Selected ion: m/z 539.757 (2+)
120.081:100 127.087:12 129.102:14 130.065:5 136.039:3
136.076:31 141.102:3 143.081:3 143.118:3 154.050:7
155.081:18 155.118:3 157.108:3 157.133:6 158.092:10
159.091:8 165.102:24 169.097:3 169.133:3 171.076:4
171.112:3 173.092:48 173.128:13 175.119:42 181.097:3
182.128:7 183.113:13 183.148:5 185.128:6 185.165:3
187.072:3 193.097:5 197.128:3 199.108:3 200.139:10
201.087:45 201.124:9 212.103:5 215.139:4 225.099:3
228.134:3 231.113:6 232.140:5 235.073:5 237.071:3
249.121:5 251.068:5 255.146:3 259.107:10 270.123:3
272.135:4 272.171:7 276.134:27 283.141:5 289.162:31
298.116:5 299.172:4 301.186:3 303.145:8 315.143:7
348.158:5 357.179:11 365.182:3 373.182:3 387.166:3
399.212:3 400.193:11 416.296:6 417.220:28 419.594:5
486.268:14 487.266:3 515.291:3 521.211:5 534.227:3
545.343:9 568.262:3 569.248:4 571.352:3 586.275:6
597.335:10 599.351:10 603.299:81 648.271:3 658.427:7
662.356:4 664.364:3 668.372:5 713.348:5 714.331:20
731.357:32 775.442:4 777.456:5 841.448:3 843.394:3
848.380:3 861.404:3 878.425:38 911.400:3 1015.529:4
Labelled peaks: 120.081: imm F, 157.108: y1-H2O, 158.092: y1-NH3, 159.091: imm W, 173.092: a2, 175.119: y1, 201.087: b2, 232.140: y2, 272.135: y3-NH3, 276.134: int FQ, 289.162: y3, 315.143: int QW, 348.158: b3, 399.212: y4-H2O, 400.193: y4-NH3, 417.220: y4, 586.275: y5-NH3, 603.299: y5, 714.331: y6-NH3, 731.357: y6, 861.404: y7-NH3, 878.425: y7
Candidates, best first:
1) AEFQWQGGR 99%
Mods: none; Elemental formula: C48H67N15O14; Theoretical neutral mass: 1077.4992 Da; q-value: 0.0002; Source protein: ATP-dependent RNA helicase (PTSG_06987, F2UFD8); Position in protein: 111-119; Measured neutral mass: 1077.499 Da

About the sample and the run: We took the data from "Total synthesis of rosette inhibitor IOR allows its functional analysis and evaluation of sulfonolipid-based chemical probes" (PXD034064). Peptides were produced with trypsin as the protease.